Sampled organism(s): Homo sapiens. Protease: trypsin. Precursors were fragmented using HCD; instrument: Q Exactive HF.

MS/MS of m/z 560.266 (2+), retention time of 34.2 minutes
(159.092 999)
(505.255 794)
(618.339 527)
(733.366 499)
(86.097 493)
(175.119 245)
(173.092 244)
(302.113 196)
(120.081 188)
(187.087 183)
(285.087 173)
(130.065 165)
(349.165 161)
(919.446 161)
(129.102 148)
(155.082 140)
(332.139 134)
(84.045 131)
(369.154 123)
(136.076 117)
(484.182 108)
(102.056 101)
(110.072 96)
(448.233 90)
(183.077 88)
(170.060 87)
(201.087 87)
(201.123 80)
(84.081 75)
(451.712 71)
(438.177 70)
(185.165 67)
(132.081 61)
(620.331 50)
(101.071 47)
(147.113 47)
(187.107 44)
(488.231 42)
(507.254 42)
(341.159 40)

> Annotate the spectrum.
Imm-E-H2O (84.045) | Imm-L/I (86.097) | a1 (102.056) | Imm-W (159.092) | a2 (173.092) | y1 (175.119) | b2-H2O (183.077) | b2 (201.087) | internal-WD (302.113) | y2-NH3 (332.139) | y2 (349.165) | b3-H2O (369.154) | y3 (448.233) | y7-NH3++ (451.712) | b4-H2O (484.182) | y4-NH3 (488.231) | y4 (505.255) | y5 (618.339) | y6 (733.366) | y7 (919.446)

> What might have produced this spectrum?
- EAWDLGVC[+71.0371]R (0.90)

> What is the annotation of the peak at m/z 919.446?
It is y7 at m/z 919.446: the last 7 residues (WDLGVCR), charge 1+.

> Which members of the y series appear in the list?
y1, y2, y3, y4, y5, y6 and y7.

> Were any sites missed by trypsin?
There are none.

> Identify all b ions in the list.
b2.